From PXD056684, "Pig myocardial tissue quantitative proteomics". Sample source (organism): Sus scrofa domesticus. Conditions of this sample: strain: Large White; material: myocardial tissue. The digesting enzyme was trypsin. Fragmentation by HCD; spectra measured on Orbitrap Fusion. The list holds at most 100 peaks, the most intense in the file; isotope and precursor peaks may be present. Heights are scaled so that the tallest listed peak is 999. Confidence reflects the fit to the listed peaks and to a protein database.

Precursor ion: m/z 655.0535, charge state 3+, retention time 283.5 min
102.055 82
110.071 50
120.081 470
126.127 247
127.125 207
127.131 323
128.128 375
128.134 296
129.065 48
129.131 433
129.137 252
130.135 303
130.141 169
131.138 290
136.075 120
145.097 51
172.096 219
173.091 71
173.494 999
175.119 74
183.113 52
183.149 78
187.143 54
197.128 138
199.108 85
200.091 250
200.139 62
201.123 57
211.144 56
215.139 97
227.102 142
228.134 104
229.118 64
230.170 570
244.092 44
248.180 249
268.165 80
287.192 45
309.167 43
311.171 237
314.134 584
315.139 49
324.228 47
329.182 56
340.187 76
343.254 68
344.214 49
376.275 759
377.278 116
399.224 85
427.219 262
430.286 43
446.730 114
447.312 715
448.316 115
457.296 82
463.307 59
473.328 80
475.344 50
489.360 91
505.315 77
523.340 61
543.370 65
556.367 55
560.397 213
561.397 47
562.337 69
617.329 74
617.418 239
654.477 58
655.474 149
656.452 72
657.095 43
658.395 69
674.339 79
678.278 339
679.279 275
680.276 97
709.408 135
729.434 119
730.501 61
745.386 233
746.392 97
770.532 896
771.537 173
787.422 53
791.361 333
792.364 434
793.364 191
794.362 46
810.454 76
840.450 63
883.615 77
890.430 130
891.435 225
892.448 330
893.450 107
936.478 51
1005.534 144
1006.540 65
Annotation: 376.28 -> y1 +K[+229.1629]; 447.31 -> y2 +A; 560.40 -> y3 +L; 617.42 -> y4 +G; 730.50 -> y5 +I; 344.21 -> b1 +[+229.1629]-N; 457.30 -> b2 +I; 617.33 -> b3 +C[+57.0215]; 745.39 -> b4 +Q; 892.45 -> b5 +F; 1005.53 -> b6 +L; 430.29 -> y2-NH3; 543.37 -> y3-NH3; 399.22 -> internal VEIG; 102.06 -> immonium E; 120.08 -> immonium F; 230.17 -> tag ion; 126.13 -> tag reporter; 127.13 -> tag reporter; 127.13 -> tag reporter; 128.13 -> tag reporter; 128.13 -> tag reporter; 129.13 -> tag reporter; 129.14 -> tag reporter; 130.14 -> tag reporter; 130.14 -> tag reporter; 131.14 -> tag reporter; 377.28 -> y1 iso1; 448.32 -> y2 iso1; 561.40 -> y3 iso1; 746.39 -> b4 iso1; 893.45 -> b5 iso1; 1006.54 -> b6 iso1
Best hit: [+229.1629]-NIC[+57.0215]QFLVEIGLAK[+229.1629]
Estimated probability: 0.99
PTMs: a TMT 6/10/11-plex tag on the N-terminus, carbamidomethylation on C3 and a TMT 6/10/11-plex tag on K13
Formula: C84[13C]8H153N19[15N]2O23S
Theoretical neutral mass: 1962.1378 Da
Error: +0.4 ppm
Matched intensity: 45%
Protein's organism: Sus scrofa
Precursor neutral mass: 1962.139 Da